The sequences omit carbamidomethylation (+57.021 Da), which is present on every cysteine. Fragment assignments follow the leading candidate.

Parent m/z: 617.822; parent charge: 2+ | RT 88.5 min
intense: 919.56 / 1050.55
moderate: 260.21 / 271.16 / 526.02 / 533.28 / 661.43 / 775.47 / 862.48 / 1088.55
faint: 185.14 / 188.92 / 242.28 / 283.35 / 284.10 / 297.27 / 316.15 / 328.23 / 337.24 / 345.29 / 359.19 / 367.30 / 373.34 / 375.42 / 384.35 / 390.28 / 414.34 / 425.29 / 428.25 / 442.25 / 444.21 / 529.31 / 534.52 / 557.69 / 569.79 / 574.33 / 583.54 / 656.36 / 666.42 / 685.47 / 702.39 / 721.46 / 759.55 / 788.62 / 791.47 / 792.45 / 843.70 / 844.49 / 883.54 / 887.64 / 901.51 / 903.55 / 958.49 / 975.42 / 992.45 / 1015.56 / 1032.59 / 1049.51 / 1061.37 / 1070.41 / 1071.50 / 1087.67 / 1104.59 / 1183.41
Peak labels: 260.21 = y_2 | 533.28 = y_4 | 661.43 = y_5 | 775.47 = y_6 | 862.48 = y_7 | 919.56 = y_8 | 1050.55 = y_9 | 526.02 = y_9++ | 185.14 = b_2 | 316.15 = b_3 | 574.33 = b_6 | 702.39 = b_7 | 975.42 = b_9 | 1088.55 = b_10 | 242.28 = y_2-H2O | 901.51 = y_8-H2O | 1032.59 = y_9-H2O | 1104.59 = y_10-NH3 | 442.25 = b_5-H2O | 685.47 = b_7-NH3 | 958.49 = b_9-NH3 | 1071.50 = b_10-NH3 | 345.29 = a_4 | 373.34 = y_3 or b_4
What it could be:
#1 LAMGSNQCLLK 99%
Elemental formula: C51H91N15O16S2 | Monoisotopic mass: 1233.6210 Da | Share of listed intensity explained: 72% | Bond coverage: 8 of 10 | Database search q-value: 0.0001 | Residues whose order the peaks leave open: L1-A2, C8-L9

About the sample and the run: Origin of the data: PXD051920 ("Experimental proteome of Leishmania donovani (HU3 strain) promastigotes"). The sample originates from Leishmania donovani. The protease here was trypsin. Tandem mass spectra were obtained on LTQ Orbitrap Velos. Fragments were measured at unit resolution, so match them within 0.5 m/z.